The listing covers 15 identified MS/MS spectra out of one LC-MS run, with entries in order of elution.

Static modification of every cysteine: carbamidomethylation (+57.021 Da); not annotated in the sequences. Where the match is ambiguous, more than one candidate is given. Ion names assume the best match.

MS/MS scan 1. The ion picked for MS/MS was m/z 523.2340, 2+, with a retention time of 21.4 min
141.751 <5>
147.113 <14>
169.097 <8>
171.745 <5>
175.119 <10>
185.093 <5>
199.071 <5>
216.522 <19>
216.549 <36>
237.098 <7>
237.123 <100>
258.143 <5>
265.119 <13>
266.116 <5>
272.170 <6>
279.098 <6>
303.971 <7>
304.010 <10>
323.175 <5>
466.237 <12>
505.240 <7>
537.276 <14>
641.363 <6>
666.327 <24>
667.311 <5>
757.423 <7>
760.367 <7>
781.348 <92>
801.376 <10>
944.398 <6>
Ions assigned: 175.12: y1+ | 237.12: a2+ | 265.12: b2+ | 279.10: YD internal | 466.24: y3+ | 537.28: y4+ | 666.33: y5+ | 781.35: y6+ | 944.40: y7+
Candidate: TYDEAYQR, 0.99
PTMs: none
Elemental formula: C45H64N12O17
Intensity explained: 60%
From protein: Protein phosphatase 1 regulatory subunit (PPP1R12A, A0A3Q1MLL6)

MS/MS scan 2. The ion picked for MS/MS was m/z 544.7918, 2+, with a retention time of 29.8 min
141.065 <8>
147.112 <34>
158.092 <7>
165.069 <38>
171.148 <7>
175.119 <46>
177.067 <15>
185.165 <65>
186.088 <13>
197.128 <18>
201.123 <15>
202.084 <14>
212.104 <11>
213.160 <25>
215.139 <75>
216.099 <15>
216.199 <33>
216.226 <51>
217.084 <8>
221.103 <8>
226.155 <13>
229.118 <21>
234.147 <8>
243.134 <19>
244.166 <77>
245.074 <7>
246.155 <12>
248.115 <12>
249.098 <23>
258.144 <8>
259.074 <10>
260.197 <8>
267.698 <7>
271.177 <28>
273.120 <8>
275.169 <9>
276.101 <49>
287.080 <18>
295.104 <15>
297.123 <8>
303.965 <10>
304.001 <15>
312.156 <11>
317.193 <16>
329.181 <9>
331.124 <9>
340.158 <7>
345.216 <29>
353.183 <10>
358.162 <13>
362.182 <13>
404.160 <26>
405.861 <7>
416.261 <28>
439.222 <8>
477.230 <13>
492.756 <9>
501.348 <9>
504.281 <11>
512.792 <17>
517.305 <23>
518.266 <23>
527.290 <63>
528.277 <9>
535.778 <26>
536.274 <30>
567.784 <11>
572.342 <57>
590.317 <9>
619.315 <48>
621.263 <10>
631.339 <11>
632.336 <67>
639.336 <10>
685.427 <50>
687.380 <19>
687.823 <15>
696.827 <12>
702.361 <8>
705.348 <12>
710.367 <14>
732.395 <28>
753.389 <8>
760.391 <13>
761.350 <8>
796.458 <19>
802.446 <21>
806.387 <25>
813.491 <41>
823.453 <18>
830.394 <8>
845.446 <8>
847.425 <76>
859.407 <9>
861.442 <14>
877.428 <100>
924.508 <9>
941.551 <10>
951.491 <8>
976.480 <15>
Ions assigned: 147.11: y1+ | 212.10: b2-CH4SO+ | 226.16: y2-H2O+ | 244.17: y2+ | 259.07: b2-NH3+ | 276.10: b2+ | 329.18: GAVT internal | 345.22: y3+ | 404.16: b3+ | 512.79: parent-CH4SO++ | 535.78: parent-H2O++ | 536.27: parent-NH3++ | 572.34: y6+ | 685.43: y7+ | 796.46: y8-NH3+ | 813.49: y8+ | 924.51: y9-NH3+ | 941.55: y9+
Candidate: M(ox)QQLGAVTPK, 0.99
PTMs: oxidation on M1
Elemental formula: C46H81N13O15S
Intensity explained: 25%
From protein: SEC14-like protein 2 (SEC14L2, P58875)

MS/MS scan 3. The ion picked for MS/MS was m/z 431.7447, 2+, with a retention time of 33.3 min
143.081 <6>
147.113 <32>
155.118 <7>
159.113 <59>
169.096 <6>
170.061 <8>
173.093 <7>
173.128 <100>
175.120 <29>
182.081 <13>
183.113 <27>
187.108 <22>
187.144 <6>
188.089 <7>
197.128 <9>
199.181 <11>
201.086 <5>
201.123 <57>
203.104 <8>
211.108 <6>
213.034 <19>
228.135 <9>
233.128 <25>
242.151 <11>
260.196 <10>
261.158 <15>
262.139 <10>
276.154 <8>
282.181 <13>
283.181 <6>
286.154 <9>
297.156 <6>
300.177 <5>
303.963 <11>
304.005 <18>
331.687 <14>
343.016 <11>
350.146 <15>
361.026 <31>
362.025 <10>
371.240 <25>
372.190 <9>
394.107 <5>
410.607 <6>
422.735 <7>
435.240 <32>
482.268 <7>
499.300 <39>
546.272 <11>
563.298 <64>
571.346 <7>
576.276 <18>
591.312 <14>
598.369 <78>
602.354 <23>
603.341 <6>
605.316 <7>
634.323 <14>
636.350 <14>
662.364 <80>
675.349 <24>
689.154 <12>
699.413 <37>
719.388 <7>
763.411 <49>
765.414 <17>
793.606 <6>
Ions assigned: 173.13: a2+ | 175.12: y1+ | 183.11: b2-H2O+ | 201.12: b2+ | 282.18: b3-H2O+ | 331.69: y5++ | 371.24: y3-CH4SO+ | 422.74: parent-H2O++ | 435.24: y3+ | 499.30: y4-CH4SO+ | 546.27: y4-NH3+ | 563.30: y4+ | 598.37: y5-CH4SO+ | 662.36: y5+ | 699.41: y6-CH4SO+ | 763.41: y6+
Candidate: VTVQLM(ox)R, 0.98
PTMs: oxidation on M6
Elemental formula: C36H67N11O11S
Intensity explained: 51%
From protein: Protein HP-20 homolog (Q2KIT0)

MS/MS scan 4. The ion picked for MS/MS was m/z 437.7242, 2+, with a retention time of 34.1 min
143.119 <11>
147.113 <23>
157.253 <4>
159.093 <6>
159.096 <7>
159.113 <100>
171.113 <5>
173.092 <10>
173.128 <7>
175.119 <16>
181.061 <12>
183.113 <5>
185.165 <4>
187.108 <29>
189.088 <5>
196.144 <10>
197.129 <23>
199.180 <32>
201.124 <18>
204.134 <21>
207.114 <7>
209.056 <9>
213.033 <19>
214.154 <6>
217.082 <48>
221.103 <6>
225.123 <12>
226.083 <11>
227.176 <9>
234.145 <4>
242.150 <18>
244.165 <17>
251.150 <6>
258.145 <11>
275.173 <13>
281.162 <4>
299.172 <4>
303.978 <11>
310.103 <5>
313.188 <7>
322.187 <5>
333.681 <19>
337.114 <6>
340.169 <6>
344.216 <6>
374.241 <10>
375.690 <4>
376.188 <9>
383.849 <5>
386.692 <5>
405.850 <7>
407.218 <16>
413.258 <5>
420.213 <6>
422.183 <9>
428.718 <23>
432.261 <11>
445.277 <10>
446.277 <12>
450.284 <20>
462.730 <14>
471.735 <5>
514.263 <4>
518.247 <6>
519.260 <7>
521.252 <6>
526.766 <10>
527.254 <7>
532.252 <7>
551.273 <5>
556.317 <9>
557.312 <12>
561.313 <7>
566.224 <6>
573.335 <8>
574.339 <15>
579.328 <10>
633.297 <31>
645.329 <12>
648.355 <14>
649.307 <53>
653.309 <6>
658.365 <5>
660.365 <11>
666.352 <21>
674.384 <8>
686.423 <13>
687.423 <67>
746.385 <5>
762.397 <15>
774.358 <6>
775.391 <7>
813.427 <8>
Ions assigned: 147.11: y1+ | 159.09: immonium W | 187.11: y2-NH3+ | 204.13: y2+ | 214.15: a2+ | 225.12: b2-NH3+ | 242.15: b2+ | 281.16: b3-H2O+ | 299.17: b3+ | 428.72: parent-H2O++ | 519.26: y4+ | 633.30: y6+ | 653.31: b6-H2O+ | 746.39: y7+
Candidate: QLGGWEGK, 0.99
PTMs: none
Elemental formula: C39H59N11O12
Intensity explained: 16%
From protein: Exocyst complex component 2 (EXOC2, E1BDW9)
Apparently also in the isolation window: SVIQAVQK [z=2] - 275.17: y2+ | 374.24: y3+ | 445.28: y4+ | 573.34: y5+ | 686.42: y6+

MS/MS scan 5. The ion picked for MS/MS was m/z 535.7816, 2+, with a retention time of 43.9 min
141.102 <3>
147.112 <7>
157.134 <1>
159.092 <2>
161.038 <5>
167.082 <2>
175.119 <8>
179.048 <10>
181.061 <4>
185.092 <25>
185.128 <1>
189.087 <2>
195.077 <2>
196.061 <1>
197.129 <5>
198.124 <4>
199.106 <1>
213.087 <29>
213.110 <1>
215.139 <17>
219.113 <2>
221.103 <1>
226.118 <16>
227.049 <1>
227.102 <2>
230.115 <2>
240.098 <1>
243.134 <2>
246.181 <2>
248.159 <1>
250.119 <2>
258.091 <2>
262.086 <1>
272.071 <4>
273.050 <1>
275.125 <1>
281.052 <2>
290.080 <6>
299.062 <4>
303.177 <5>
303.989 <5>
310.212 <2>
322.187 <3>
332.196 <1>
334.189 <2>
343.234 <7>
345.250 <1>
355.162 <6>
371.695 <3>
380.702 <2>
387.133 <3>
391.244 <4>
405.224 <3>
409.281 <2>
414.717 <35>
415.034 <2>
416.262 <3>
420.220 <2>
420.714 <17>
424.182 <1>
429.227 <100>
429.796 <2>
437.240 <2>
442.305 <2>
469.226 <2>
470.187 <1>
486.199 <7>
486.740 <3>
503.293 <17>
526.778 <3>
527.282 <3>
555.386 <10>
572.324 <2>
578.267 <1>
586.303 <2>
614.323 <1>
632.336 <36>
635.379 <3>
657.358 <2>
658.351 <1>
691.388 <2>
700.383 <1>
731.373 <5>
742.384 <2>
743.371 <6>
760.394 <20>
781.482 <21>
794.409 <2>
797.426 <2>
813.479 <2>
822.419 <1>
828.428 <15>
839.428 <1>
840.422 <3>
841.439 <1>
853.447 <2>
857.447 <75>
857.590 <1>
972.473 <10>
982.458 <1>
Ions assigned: 147.11: y1+ | 215.14: a2+ | 243.13: b2+ | 246.18: y2+ | 343.23: y3+ | 414.72: y7++ | 442.31: y4+ | 526.78: parent-H2O++ | 527.28: parent-H2O++ iso1 | 731.37: y6+ | 828.43: y7+
Candidate: EIPCEVPVK, 0.90
PTMs: only the fixed ones
Elemental formula: C47H79N11O15S
Intensity explained: 15%
From protein: non-specific serine/threonine protein kinase (SLK, G3X696)

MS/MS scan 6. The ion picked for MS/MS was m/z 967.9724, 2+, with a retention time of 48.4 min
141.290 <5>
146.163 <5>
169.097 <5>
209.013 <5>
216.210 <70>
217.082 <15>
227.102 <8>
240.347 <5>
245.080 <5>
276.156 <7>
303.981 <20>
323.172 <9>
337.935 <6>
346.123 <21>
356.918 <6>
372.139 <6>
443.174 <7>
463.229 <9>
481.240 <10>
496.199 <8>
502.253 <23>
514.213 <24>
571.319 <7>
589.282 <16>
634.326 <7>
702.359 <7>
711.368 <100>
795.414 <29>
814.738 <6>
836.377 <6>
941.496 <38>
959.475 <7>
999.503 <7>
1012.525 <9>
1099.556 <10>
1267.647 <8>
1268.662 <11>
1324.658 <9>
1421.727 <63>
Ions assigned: 169.10: PA internal | 217.08: b2+ | 227.10: EP internal | 276.16: y2+ | 323.17: PAPG internal | 346.12: b3+ | 443.17: b4+ | 481.24: PGPASA internal | 496.20: b5-H2O+ | 502.25: y4+ | 514.21: b5+ | 589.28: y5+ | 634.33: y13++ | 702.36: y6+ | 711.37: y15++ | 795.41: y17++ | 836.38: b9+ | 941.50: y9+ | 959.48: parent-NH3++ | 1012.53: y10+ | 1099.56: y11+ | 1267.65: y13+ | 1324.66: y14+ | 1421.73: y15+
Candidate: TDEPAPGPASAPAALSPEEK, 0.99
PTMs: none
Elemental formula: C83H131N21O32
Intensity explained: 72%
From protein: Tensin-1 (TNS1, Q9GLM4)

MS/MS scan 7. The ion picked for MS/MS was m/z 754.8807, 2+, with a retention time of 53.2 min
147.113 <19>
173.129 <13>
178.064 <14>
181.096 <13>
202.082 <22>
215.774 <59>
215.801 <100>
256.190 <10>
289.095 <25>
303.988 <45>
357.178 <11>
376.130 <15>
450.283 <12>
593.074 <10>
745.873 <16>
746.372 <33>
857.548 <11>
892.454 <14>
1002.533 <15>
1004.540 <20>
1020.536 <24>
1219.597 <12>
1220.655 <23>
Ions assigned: 147.11: y1+ | 289.10: b2+ | 376.13: b3+ | 450.28: y3+ | 745.87: parent-H2O++ | 746.37: parent-NH3++ | 1002.53: y8-H2O+ | 1020.54: y8+ | 1220.66: y10+
Candidate: CQSLQEELAFRK, 0.90
PTMs: only the fixed ones
Elemental formula: C64H105N19O21S
Intensity explained: 34%
From protein: Lamin-B2 (LMNB2, F1MJI7)

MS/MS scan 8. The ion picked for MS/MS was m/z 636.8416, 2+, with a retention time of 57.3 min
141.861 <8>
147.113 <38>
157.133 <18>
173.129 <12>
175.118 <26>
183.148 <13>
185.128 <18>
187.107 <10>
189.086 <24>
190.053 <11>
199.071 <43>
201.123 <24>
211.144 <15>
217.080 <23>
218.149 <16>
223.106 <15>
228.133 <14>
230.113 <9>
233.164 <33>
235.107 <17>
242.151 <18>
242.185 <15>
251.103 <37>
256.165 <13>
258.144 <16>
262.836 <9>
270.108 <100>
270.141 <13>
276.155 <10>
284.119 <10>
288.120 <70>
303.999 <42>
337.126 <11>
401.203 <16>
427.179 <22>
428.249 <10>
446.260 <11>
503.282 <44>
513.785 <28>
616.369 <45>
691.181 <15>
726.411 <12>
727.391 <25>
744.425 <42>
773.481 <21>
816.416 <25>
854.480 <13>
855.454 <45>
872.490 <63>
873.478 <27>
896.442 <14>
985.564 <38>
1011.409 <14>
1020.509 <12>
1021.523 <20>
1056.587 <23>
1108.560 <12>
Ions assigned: 147.11: y1+ | 157.13: AL-CO internal | 185.13: AL internal | 189.09: a2+ | 199.07: b2-H2O+ | 217.08: b2+ | 228.13: GAV internal | 242.15: LQ internal | 258.14: y2-H2O+ | 270.11: b3-H2O+ | 276.16: y2+ | 288.12: b3+ | 401.20: b4+ | 428.25: y4-H2O+ | 446.26: y4+ | 503.28: y5+ | 616.37: y6+ | 726.41: y7-H2O+ | 727.39: y7-NH3+ | 744.43: y7+ | 854.48: y8-H2O+ | 855.45: y8-NH3+ | 872.49: y8+ | 985.56: y9+ | 1056.59: y10+ | 1108.56: b11-H2O+
Candidate: DTALQQLGAVEK, 0.99
PTMs: none
Elemental formula: C54H93N15O20
Intensity explained: 59%
From protein: Nuclear mitotic apparatus protein 1 (NUMA1, A0ABI0P0E9)

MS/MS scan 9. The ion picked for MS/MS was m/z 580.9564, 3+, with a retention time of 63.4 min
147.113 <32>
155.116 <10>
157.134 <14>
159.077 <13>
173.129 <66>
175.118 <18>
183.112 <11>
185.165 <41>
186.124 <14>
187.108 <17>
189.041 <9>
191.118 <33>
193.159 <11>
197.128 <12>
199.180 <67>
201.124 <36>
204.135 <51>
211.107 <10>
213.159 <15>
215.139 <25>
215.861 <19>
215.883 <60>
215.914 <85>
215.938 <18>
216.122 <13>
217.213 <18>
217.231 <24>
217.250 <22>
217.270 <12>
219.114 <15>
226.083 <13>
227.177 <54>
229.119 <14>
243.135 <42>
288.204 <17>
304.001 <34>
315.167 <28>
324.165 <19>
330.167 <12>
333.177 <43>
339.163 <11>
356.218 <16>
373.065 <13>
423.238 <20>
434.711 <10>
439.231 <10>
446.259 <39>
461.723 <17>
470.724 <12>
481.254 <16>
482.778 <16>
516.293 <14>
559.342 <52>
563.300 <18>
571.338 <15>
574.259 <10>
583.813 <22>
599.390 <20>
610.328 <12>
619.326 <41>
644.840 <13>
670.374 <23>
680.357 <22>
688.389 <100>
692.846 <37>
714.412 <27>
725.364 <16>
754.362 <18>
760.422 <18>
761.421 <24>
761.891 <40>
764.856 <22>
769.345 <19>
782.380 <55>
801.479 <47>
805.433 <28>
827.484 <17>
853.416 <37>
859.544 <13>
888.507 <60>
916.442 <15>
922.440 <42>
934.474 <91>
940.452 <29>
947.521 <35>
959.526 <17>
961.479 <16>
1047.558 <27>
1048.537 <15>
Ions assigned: 175.12: y1+ | 226.08: b2-H2O+ | 288.20: y2+ | 339.16: b3-H2O+ | 482.78: y8++ | 583.81: y10++ | 599.39: y5+ | 610.33: y11-H2O++ | 619.33: y11++ | 692.85: y12++ | 714.41: y6+ | 827.48: y7+ | 947.52: y8-NH3+
Candidate: ENLM(ox)ASDHLDTPLLR, 0.90
PTMs: oxidation on M4
Elemental formula: C73H121N21O26S
Intensity explained: 12%
From protein: Integrin beta (ITGB4, E1B864)
Apparently also in the isolation window: VSHVSTGGGASLELLEGK [z=3] - 147.11: y1+ | 187.11: b2+ | 204.14: y2+ | 324.17: b3+ | 333.18: y3+ | 446.26: y4+ | 559.34: y5+ | 688.39: y6+ | 782.38: b9+ | 853.42: b10+ | 940.45: b11+

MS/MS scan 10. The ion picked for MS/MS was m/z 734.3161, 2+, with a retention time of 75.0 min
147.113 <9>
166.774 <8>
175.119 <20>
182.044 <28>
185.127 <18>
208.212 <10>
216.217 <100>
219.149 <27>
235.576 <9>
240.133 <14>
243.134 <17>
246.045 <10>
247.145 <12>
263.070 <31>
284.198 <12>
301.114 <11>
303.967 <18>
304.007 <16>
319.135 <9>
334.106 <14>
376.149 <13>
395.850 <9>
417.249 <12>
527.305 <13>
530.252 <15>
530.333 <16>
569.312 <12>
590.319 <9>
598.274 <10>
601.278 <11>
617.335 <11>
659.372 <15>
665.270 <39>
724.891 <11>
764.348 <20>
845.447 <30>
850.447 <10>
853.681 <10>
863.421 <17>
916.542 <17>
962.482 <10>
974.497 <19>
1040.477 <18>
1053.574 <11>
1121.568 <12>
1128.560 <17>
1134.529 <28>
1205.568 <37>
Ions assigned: 175.12: y1+ | 263.07: b2+ | 334.11: b3+ | 417.25: y3+ | 530.33: y4+ | 659.37: y5+ | 845.45: y6+ | 974.50: y7+ | 1134.53: y8+ | 1205.57: y9+
Candidate: DM(ox)ACEWELLER, 0.99
PTMs: oxidation on M2
Elemental formula: C61H94N16O22S2
Intensity explained: 26%
From protein: von Willebrand factor A domain-containing protein 5A (VWA5A, F1N0E6)

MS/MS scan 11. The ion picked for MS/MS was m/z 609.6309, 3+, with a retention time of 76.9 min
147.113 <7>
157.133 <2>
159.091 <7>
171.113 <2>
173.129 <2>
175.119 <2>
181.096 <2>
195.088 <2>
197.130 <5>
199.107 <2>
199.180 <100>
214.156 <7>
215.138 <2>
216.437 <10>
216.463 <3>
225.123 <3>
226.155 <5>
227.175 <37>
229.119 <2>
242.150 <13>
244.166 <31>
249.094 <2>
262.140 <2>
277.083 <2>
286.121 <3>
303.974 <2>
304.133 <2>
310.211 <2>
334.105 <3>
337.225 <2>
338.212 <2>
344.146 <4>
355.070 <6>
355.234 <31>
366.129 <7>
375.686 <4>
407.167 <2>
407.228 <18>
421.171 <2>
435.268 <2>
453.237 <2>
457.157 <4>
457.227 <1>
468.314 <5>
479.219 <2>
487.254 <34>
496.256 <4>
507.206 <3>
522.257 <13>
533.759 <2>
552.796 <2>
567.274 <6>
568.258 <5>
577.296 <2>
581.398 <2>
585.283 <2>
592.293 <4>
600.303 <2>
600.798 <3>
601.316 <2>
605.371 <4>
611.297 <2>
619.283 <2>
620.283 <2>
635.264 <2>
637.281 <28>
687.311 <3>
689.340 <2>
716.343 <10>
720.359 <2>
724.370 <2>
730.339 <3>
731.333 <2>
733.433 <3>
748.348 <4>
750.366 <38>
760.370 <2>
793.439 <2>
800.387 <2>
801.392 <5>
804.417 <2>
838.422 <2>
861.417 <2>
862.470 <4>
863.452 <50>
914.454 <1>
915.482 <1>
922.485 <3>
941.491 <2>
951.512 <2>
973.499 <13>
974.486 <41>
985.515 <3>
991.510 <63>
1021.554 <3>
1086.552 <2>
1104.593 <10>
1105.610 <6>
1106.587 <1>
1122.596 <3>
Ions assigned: 147.11: y1+ | 159.09: immonium W | 195.09: b2+ | 611.30: b6+ | 619.28: y5+ | 716.34: y6+ | 724.37: b7+ | 760.37: y13++ | 838.42: b8+
Candidate: GHLATMLNSWPEDDIK, 0.90
PTMs: none
Elemental formula: C80H123N21O26S
Intensity explained: 4%
From protein: Malic enzyme (ME3, A0AAA9S9H4)
Apparently also in the isolation window: IIQLLDDYPK [z=2] - 227.18: b2+ | 244.17: y2+ | 355.23: b3+ | 407.23: y3+ | 468.31: b4+ | 522.26: y4+ | 581.40: b5+ | 637.28: y5+ | 750.37: y6+ | 863.45: y7+ | 991.51: y8+ | 1104.59: y9+

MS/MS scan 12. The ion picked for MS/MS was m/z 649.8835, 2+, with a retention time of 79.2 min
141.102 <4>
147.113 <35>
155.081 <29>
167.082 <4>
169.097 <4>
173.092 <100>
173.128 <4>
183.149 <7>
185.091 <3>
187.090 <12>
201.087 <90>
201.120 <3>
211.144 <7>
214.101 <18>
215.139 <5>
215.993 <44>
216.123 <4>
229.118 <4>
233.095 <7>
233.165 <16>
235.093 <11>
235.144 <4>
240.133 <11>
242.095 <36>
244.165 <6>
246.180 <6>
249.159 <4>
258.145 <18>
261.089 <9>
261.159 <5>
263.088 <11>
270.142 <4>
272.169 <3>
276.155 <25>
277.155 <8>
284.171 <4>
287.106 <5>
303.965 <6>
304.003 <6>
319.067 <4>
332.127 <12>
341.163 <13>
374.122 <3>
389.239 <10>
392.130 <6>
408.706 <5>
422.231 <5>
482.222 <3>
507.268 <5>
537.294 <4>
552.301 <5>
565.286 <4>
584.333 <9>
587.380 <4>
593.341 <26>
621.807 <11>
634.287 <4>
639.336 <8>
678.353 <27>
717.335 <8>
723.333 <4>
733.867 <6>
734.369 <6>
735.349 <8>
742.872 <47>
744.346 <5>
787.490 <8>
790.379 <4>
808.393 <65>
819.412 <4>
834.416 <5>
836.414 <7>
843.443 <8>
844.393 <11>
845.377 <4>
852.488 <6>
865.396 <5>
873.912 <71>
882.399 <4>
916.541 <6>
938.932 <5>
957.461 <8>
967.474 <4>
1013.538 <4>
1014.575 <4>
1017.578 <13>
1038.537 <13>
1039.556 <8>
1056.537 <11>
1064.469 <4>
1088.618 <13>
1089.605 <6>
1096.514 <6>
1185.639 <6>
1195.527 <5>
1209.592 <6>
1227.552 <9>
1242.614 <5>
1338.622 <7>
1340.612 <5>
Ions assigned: 147.11: y1+ | 183.15: a2+ | 211.14: b2+ | 246.18: y2+ | 584.33: y11-H2O++ | 587.38: y5+ | 593.34: y11++ | 787.49: y7+ | 916.54: y8+ | 1017.58: y9+ | 1088.62: y10+
Candidate: LPATESIVEIVK, 0.90
PTMs: none
Elemental formula: C59H103N13O19
Intensity explained: 11%
From protein: Eukaryotic translation initiation factor 4 gamma 3 (EIF4G3, A0A3Q1M1I5)
Apparently also in the isolation window: AEMMELNDRFASYIEK [z=3] - 201.09: b2+ | 276.16: y2+ | 332.13: b3+ | 389.24: y3+ | 552.30: y4+ | 639.34: y5+ | 1013.54: y8+ | 1242.61: y10+

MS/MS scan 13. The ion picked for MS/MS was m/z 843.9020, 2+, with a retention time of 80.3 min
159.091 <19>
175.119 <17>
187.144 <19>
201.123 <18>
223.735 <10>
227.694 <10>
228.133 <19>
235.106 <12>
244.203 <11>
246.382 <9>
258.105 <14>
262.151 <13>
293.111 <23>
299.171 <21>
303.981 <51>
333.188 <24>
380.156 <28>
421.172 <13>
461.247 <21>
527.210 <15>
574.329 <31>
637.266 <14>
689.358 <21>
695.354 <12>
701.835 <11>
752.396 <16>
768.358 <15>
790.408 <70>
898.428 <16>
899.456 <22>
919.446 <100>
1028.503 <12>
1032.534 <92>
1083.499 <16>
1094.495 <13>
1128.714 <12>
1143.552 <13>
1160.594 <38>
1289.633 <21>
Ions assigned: 175.12: y1+ | 235.11: b2+ | 262.15: y2+ | 293.11: YE internal | 333.19: y3+ | 380.16: b3-H2O+ | 421.17: YEQ internal | 461.25: y4+ | 527.21: b4+ | 574.33: y5+ | 637.27: b5-H2O+ | 689.36: y6+ | 768.36: b6+ | 790.41: y7+ | 919.45: y8+ | 1032.53: y9+ | 1143.55: y10-NH3+ | 1160.59: y10+ | 1289.63: y11+
Candidate: FSYEQLETDLQASR, 0.99
PTMs: none
Elemental formula: C73H111N19O27
Intensity explained: 64%
From protein: Golgin B1 (GOLGB1, A0AAA9SMB5)

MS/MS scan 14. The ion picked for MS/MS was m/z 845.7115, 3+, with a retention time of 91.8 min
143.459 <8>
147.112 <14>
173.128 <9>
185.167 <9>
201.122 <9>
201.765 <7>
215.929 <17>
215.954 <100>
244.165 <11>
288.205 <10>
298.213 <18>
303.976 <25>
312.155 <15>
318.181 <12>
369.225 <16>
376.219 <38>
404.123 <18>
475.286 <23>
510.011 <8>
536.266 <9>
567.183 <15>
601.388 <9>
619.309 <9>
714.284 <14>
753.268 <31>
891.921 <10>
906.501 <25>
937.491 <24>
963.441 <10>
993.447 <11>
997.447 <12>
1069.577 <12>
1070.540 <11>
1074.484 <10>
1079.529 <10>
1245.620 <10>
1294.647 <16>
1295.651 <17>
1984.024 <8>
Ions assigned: 147.11: y1+ | 312.16: PVD internal | 376.22: y3+ | 404.12: b3+ | 475.29: y4+ | 567.18: b4+ | 753.27: b5+ | 891.92: y16++ | 906.50: y8+ | 1069.58: y9+
Candidate: CDQYWPVDGSEEYGNFLVTQK, 0.90
PTMs: only the fixed ones
Elemental formula: C113H159N27O38S
Intensity explained: 32%
From protein: Receptor-type tyrosine-protein phosphatase zeta (PTPRZ1, F1MGK5)

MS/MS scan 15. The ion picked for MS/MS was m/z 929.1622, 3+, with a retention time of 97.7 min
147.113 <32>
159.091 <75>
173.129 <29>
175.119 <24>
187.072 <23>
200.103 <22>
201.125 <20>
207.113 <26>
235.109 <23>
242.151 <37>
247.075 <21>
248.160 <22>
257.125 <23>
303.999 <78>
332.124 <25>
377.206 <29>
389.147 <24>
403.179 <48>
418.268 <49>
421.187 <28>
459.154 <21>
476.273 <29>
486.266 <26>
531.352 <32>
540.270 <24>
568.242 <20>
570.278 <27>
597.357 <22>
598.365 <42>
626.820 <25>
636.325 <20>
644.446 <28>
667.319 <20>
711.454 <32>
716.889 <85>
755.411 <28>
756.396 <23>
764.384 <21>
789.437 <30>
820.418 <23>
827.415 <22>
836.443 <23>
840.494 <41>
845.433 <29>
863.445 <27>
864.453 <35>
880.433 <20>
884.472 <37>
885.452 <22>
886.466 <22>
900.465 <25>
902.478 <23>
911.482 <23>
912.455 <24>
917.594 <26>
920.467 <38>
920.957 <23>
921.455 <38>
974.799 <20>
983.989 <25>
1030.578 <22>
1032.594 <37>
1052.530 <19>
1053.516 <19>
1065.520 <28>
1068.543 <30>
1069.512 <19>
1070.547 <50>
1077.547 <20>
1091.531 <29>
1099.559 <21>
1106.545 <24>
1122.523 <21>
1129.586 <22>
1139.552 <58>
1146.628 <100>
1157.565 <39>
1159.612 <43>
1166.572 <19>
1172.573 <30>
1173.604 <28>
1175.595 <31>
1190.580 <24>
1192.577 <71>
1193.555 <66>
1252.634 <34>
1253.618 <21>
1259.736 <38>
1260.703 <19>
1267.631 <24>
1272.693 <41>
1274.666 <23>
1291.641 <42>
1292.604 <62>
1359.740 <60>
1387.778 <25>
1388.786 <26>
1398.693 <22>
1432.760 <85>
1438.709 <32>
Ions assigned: 147.11: y1+ | 201.13: y4-NH3++ | 418.27: y4+ | 531.35: y5+ | 644.45: y6+ | 755.41: b7+ | 884.47: b8+ | 1032.59: y10+ | 1139.55: b11-H2O+ | 1146.63: y11+ | 1157.57: b11+ | 1252.63: b12-H2O+ | 1253.62: b12-NH3+ | 1259.74: y12+ | 1387.78: y13+ | 1388.79: y13+ iso1 | 1398.69: b13+
Candidate: VPIVM(ox)AQEGESLQQLNDSSVIISALK, 0.90
PTMs: oxidation on M5
Elemental formula: C120H205N31O42S
Intensity explained: 20%
From protein: Prostaglandin E synthase 2 (PTGES2, Q66LN0)

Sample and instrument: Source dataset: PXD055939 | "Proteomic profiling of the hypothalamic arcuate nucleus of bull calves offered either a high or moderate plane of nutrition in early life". Material from Bos taurus was analysed. Conditions of this sample: material: hypothalamic arcuate nucleus. Enzyme: trypsin. Precursors were fragmented using HCD; instrument: Q Exactive HF.